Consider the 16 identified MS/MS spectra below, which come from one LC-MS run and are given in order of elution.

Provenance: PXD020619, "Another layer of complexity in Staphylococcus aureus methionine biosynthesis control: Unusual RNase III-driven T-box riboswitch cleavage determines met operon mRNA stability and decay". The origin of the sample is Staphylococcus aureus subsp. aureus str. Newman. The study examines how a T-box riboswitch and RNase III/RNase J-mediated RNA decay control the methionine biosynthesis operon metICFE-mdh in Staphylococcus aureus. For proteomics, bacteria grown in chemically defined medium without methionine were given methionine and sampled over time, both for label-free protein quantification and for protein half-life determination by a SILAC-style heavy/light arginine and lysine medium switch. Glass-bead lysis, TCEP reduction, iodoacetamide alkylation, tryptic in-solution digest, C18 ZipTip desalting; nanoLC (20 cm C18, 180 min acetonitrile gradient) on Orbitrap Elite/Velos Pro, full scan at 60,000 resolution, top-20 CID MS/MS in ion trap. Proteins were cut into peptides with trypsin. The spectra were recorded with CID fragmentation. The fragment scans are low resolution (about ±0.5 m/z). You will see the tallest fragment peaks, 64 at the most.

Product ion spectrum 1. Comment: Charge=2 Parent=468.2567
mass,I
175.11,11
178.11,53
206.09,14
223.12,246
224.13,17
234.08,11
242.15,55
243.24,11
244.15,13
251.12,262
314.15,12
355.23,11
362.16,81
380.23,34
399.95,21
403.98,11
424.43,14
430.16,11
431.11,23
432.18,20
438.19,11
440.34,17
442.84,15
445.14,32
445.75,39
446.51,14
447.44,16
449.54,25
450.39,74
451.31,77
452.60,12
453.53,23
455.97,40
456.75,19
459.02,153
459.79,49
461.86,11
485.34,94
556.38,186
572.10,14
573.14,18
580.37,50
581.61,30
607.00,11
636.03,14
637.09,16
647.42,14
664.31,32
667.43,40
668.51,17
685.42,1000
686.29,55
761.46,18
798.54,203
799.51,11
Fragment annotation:
mz,ion
485.34,y4
556.38,y5
685.42,y6
798.54,y7
399.95,y7^2
251.12,b2
380.23,b3
451.31,b4
667.43,y6-18
362.16,b3-18
223.12,a2
459.02,parent-18^2
668.51,y6-18 13C
686.29,y6 13C
799.51,y7 13C
Match: HIEAPVNR
Reliability: very high, 99%
Other candidates: none
Chemical formula: C40H66N14O12 | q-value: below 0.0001

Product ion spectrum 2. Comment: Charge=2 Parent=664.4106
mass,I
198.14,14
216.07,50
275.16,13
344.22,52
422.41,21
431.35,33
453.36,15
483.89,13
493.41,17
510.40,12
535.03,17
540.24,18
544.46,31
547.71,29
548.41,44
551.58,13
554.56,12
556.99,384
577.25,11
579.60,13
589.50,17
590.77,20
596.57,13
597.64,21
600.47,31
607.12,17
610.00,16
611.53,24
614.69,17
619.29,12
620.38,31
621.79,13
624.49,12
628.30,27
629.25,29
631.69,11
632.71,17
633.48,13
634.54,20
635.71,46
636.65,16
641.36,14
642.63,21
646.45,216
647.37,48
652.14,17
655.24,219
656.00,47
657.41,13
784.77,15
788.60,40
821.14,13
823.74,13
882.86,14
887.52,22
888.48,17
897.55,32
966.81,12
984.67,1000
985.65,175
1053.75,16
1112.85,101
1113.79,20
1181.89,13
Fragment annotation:
mz,ion
431.35,y5
544.46,y6
788.60,y8
887.52,y9
984.67,y10
1112.85,y11
556.99,y11^2
216.07,b2
344.22,b3
897.55,b8
655.24,parent-18^2
985.65,y10 13C
1113.79,y11 13C
Match: SKKPVMLIGVGAK
Reliability: very high, 99%
Other candidates: none
Chemical formula: C60H110N16O15S | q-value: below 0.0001

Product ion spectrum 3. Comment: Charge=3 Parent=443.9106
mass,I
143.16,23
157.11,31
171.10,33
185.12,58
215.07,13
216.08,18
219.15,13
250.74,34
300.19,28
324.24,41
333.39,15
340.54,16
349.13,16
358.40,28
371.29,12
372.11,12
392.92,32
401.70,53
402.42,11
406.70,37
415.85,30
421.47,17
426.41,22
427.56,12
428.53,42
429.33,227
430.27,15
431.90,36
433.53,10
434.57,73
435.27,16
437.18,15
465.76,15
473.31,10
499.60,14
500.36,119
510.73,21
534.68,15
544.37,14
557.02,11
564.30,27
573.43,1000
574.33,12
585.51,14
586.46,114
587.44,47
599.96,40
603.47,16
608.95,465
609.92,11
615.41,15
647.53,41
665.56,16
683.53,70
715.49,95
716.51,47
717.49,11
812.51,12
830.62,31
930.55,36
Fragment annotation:
mz,ion
429.33,y4
500.36,y5
250.74,y5^2
647.53,y6
324.24,y6^2
930.55,y9
573.43,y11^2
608.95,y12^2
185.12,b2
683.53,b7
830.62,b8
415.85,b8^2
599.96,y12-18^2
157.11,a2
430.27,y4 13C
Match: LASKPDAFAPNAK
Reliability: very high, 99%
Other candidates: none
Chemical formula: C60H96N16O18 | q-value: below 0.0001

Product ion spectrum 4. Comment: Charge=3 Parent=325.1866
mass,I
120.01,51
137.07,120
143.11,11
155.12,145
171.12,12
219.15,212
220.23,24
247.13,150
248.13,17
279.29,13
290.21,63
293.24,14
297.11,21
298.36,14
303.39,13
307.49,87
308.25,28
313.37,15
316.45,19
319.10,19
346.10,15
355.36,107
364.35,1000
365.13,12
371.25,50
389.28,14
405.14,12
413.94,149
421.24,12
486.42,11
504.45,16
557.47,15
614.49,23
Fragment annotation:
mz,ion
371.25,y3
557.47,y5
614.49,y6
364.35,y7^2
413.94,y8^2
504.45,b5
355.36,y7-18^2
219.15,a2
Match: FVLGSVSHK
Reliability: very high, 99%
Other candidates: none
Chemical formula: C45H72N12O12 | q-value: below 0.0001

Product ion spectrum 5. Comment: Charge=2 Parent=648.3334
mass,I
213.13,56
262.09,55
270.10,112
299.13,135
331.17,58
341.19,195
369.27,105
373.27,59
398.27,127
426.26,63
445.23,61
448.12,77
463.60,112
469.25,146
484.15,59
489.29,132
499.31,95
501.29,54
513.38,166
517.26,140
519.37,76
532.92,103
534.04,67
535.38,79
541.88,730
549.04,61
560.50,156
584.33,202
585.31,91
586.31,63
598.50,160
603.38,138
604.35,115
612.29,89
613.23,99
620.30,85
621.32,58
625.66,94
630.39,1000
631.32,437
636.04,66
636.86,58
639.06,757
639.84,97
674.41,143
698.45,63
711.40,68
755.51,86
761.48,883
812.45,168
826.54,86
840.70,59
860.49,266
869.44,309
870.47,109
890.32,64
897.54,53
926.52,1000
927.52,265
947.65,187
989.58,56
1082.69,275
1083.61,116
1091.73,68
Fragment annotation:
mz,ion
489.29,y4
560.50,y5
674.41,y6
761.48,y7
860.49,y8
947.65,y9
1091.73,y11
262.09,b3
535.38,b6
331.17,b4-18
517.26,b6-18
639.06,parent-18^2
Match: FGGSSVSNATQIK
Reliability: very high, 99%
Other candidates: none
Chemical formula: C55H90N16O20 | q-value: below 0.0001

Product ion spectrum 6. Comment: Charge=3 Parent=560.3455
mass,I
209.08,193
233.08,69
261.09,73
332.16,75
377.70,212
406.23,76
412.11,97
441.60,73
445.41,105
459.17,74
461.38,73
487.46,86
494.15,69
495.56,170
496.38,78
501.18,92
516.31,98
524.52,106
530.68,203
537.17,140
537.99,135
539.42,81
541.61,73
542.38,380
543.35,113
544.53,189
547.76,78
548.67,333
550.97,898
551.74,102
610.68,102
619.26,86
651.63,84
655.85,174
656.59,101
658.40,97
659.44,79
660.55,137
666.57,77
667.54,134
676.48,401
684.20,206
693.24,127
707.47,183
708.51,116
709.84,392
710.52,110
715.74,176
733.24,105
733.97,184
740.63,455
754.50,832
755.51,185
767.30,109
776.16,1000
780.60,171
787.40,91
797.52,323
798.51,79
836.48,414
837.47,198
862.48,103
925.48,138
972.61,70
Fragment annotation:
mz,ion
261.09,y2
459.17,y4
754.50,y7
377.70,y7^2
619.26,y11^2
740.63,y13^2
494.15,y13^3
776.16,y14^2
797.52,b7
925.48,b8
660.55,b12^2
709.84,b13^2
651.63,b12-18^2
684.20,b6 or y12^2
755.51,y7 13C
798.51,b7 13C
Match: KALEQNLKPVVVVNK
Reliability: very high, 99%
Other candidates: none
Chemical formula: C76H135N21O21 | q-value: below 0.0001

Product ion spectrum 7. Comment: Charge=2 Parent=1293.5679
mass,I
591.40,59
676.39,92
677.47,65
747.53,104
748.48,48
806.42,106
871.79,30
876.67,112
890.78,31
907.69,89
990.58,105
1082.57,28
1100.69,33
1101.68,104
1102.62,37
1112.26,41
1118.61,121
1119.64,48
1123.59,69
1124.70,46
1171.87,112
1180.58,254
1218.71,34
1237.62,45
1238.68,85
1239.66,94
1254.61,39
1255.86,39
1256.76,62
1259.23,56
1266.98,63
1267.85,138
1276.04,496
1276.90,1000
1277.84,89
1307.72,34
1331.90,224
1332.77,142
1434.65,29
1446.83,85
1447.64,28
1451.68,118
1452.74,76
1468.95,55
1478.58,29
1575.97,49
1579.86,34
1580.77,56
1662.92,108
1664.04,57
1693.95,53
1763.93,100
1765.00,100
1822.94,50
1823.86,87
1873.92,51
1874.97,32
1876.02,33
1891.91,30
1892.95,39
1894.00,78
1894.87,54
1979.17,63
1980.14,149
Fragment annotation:
mz,ion
676.39,y6
747.53,y7
876.67,y8
990.58,y9
1118.61,y10
1331.90,y12
1446.83,y13
1575.97,y14
1662.92,y15
1763.93,y16
1891.91,y17
1979.17,y18
1255.86,b11
1468.95,b13
1100.69,y10-18
1101.68,y10-17
1873.92,y17-18
591.40,b5-17
806.42,b7-17
907.69,b8-17
1123.59,b10-17
1237.62,b11-18
1238.68,b11-17
1451.68,b13-17
1579.86,b14-17
1693.95,b15-17
1822.94,b16-17
1892.95,b17-18
1894.00,b17-17
748.48,y7 13C
1102.62,y10-17 13C
1119.64,y10 13C
1124.70,b10-17 13C
1332.77,y12 13C
1447.64,y13 13C
1452.74,b13-17 13C
1664.04,y15 13C
1765.00,y16 13C
1894.87,b17-17 13C
Match: QVHNESQTSEDNVQNEAGTIDDR
Reliability: very high, 99%
Other candidates: none
Chemical formula: C101H160N34O46 | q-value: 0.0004

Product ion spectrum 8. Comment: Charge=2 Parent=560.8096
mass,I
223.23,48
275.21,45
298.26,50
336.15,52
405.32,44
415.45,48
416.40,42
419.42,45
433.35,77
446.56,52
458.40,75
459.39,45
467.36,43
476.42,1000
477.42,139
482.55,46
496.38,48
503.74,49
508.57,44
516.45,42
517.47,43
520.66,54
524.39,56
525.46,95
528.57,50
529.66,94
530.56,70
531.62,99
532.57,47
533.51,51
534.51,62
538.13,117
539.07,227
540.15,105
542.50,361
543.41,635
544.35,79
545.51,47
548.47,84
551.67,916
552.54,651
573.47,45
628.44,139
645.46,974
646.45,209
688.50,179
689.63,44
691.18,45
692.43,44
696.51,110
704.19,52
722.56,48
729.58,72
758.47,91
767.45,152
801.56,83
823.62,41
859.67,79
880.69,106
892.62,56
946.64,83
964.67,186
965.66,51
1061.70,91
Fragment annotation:
mz,ion
476.42,y4
688.50,y6
801.56,y7
964.67,y8
433.35,b3
645.46,b5
758.47,b6
859.67,b7
946.64,b8
458.40,y4-18
573.47,y5-18
415.45,b3-18
628.44,b5-17
405.32,a3
551.67,parent-18^2
477.42,y4 13C
646.45,b5 13C
689.63,y6 13C
965.66,y8 13C
Match: RYIPDITSR
Reliability: very high, 99%
Other candidates: none
Chemical formula: C49H81N15O15 | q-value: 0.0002

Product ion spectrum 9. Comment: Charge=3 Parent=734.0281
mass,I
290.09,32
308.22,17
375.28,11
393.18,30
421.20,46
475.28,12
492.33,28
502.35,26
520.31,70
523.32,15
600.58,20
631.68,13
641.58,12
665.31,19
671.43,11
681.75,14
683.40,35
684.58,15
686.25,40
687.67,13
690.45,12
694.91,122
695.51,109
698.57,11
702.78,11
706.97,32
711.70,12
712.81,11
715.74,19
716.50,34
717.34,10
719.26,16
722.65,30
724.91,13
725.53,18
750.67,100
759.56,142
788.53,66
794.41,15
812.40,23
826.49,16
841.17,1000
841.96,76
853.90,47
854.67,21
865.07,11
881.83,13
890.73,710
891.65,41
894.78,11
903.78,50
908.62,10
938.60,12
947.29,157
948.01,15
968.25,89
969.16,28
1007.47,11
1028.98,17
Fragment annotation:
mz,ion
694.91,y11^2
759.56,y12^2
841.17,y13^2
890.73,y14^2
947.29,y15^2
421.20,b4
520.31,b5
683.40,b6
812.40,b7
695.51,b12^2
290.09,b3-18
502.35,b5-18
492.33,a5
750.67,y12-18^2 or b13-18^2
684.58,b6 13C
Match: GSYIVYEPFVHPETDKYR
Reliability: very high, 99%
Other candidates: none
Chemical formula: C103H146N24O30 | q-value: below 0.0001

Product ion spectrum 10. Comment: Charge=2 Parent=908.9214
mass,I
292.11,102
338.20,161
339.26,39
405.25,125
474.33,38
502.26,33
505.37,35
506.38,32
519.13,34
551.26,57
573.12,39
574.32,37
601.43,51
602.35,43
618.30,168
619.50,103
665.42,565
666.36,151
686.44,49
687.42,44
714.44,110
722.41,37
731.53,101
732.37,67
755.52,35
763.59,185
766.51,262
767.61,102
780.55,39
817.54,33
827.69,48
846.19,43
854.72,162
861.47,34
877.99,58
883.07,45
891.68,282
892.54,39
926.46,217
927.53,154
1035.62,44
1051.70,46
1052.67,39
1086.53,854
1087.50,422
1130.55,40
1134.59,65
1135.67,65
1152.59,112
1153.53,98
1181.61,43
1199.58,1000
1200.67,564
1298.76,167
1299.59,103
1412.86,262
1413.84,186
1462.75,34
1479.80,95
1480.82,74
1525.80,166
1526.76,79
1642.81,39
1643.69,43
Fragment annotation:
mz,ion
338.20,y2
665.42,y5
766.51,y6
926.46,y7
1086.53,y8
1199.58,y9
1298.76,y10
1412.86,y11
1525.80,y12
763.59,y12^2
827.69,y13^2
292.11,b2
405.25,b3
618.30,b5
731.53,b6
891.68,b7
1152.59,b9
1479.80,b12
1642.81,b13
551.26,y4-17
1181.61,y9-18
502.26,b4-17
601.43,b5-17
714.44,b6-17
1134.59,b9-18
1135.67,b9-17
1462.75,b12-17
666.36,y5 13C
767.61,y6 13C
892.54,b7 13C
927.53,y7 13C
1087.50,y8 13C
1153.53,b9 13C
1200.67,y9 13C
1299.59,y10 13C
1413.84,y11 13C
1480.82,b12 13C
1526.76,y12 13C
1643.69,b13 13C
Match: YQINVLC[+57.0215]C[+57.0215]TPTEYR
Reliability: very high, 99%
Other candidates: none
Chemical formula: C78H121N21O25S2 | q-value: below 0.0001

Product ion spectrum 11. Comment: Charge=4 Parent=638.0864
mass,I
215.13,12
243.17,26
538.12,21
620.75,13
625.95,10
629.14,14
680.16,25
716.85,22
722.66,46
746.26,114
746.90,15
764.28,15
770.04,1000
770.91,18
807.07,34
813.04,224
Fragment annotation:
mz,ion
538.12,y15^3
722.66,y19^3
746.26,y20^3
770.04,y21^3
813.04,y22^3
243.17,b2
Match: IEAAQYFDGKGEIPREDVATVLK
Reliability: high, 90%
Other candidates: none
Chemical formula: C114H181N29O37 | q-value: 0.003

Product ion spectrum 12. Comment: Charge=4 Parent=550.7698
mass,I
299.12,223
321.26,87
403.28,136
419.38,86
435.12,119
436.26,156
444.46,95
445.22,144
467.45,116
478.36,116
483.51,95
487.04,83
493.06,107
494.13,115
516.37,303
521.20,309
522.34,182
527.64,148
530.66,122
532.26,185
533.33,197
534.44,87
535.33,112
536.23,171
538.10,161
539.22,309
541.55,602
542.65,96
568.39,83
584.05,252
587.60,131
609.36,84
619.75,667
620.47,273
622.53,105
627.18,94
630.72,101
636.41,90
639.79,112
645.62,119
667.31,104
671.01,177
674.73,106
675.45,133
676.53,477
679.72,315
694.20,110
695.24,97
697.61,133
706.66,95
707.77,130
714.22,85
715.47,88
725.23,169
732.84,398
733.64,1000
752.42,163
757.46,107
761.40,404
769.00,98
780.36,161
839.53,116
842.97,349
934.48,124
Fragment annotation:
mz,ion
403.28,y3
516.37,y4
769.00,y12^2
494.13,b4
679.72,b12^2
761.40,b13^2
842.97,b14^2
533.33,b5-18
636.41,b11^2 or a6
534.44,b5-18 13C
Match: VKEHGLDEEAYSYYLDLR
Reliability: high, 90%
Other candidates: none
Chemical formula: C99H146N24O33 | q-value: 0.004

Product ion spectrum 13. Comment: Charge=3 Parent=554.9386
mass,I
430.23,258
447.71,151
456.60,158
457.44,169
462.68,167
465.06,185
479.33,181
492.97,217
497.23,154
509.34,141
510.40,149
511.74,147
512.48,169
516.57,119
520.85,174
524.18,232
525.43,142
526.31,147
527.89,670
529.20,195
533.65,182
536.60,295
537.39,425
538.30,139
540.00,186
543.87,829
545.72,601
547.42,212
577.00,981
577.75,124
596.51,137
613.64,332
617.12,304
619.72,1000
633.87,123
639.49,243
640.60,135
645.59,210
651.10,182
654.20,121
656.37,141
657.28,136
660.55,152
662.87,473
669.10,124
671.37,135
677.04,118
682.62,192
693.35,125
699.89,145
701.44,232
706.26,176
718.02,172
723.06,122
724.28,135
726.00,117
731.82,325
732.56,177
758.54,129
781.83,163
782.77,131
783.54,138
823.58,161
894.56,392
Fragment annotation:
mz,ion
430.23,y4
529.20,y5
479.33,y8^2
651.10,y11^2
732.56,y12^2
706.26,b6
617.12,b10^2
758.54,b13^2
Match: QAYEDVIEWVGPKE
Reliability: high, 90%
Other candidates: none
Chemical formula: C76H111N17O25 | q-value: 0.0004

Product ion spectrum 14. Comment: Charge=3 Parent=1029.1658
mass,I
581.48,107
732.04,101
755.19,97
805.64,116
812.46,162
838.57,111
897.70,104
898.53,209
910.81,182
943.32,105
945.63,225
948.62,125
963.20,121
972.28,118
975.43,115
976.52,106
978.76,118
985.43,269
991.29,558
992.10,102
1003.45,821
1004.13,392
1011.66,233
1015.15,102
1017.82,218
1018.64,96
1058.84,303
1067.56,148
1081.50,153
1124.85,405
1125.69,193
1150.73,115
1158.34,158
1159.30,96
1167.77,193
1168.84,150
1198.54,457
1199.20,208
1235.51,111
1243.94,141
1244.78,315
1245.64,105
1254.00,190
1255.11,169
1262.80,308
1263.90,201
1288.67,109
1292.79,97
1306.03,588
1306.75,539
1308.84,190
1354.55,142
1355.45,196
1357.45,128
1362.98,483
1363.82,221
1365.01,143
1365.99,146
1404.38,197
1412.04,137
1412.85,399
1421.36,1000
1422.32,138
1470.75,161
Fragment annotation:
mz,ion
1167.77,y10
1158.34,y20^2
991.29,y27^3
732.04,b14^2
1362.98,b25^2
812.46,y7 or y14^2
1262.80,b23^2 or y11-18
1168.84,y10 13C
Match: DGAINKGDYNNSNVDDLINQLNHTVDVK
Reliability: high, 90%
Other candidates: none
Chemical formula: C129H205N39O49 | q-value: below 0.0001

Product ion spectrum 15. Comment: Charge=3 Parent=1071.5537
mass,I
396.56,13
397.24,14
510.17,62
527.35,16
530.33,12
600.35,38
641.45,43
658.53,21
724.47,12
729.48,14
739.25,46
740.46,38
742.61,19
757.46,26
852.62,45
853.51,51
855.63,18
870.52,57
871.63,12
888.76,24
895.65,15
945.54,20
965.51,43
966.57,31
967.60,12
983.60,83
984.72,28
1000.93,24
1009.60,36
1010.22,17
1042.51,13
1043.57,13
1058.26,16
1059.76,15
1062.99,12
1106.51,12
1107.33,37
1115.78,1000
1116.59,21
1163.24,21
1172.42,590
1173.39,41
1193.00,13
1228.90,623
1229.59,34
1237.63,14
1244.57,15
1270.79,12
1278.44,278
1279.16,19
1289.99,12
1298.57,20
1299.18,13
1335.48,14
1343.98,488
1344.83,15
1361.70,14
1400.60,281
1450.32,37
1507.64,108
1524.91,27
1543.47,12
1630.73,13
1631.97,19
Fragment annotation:
mz,ion
600.35,y5
888.76,y15^2
1009.60,y17^2
1115.78,y19^2
1172.42,y20^2
1228.90,y21^2
1278.44,y22^2
1343.98,y23^2
1400.60,y24^2
1507.64,y26^2
658.53,b6
757.46,b7
870.52,b8
983.60,b9
1163.24,y20-18^2
510.17,b5-17
641.45,b6-17
853.51,b8-17
965.51,b9-18
1524.91,b27-18^2
871.63,b8 13C
984.72,b9 13C
Match: QADVIMVLLPDEIQGDVYKNEIEPNLEK
Reliability: high, 90%
Other candidates: none
Chemical formula: C142H230N34O48S | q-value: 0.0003

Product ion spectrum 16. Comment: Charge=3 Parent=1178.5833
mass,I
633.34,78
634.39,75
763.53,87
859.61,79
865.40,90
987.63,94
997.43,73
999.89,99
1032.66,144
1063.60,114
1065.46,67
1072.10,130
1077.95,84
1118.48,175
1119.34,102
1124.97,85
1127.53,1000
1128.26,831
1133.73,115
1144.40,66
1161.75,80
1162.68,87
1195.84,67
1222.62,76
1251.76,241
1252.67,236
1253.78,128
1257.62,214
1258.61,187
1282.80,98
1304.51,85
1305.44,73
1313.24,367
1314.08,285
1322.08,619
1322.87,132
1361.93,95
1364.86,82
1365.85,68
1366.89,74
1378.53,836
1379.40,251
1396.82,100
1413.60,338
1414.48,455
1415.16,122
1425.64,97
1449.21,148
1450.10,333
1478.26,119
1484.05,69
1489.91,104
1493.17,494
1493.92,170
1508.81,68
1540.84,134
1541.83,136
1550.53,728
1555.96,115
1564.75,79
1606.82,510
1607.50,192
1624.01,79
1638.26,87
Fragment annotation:
mz,ion
633.34,y5
859.61,y7
1251.76,y11
1364.86,y12
1493.92,y13
997.43,y17^2
1127.53,y19^2
1257.62,y21^2
1413.60,y24^2
1449.21,y25^2
1161.75,b20-18^2
1252.67,y11 13C
1365.85,y12 13C
Match: YC[+57.0215]INSAAIQFIPYEKLEELGYGDLISHFDK
Reliability: high, 90%
Other candidates: none
Chemical formula: C163H241N37O49S | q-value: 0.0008